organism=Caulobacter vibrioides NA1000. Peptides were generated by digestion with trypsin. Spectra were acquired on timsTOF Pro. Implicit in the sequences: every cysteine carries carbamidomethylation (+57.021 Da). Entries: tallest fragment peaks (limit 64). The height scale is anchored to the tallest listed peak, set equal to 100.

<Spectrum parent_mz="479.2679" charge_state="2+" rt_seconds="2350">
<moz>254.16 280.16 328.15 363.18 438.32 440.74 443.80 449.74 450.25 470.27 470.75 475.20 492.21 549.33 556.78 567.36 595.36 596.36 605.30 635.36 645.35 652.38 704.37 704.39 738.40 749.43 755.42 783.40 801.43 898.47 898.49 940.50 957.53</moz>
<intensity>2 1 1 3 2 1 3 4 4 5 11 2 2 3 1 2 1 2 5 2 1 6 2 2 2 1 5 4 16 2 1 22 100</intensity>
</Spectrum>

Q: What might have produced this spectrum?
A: RPVIEGMR, 99%

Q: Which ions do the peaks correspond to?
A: 363.18 [y3] | 492.21 [y4] | 605.30 [y5] | 704.37 [y6] | 801.43 [y7] | 254.16 [b2] | 595.36 [b5] | 652.38 [b6] | 783.40 [b7] | 475.20 [y4-NH3] | 635.36 [b6-NH3] | 567.36 [a5] | 755.42 [a7] | 470.27 [prec-H2O 2+] | 470.75 [prec-NH3 2+] | 957.53 [prec]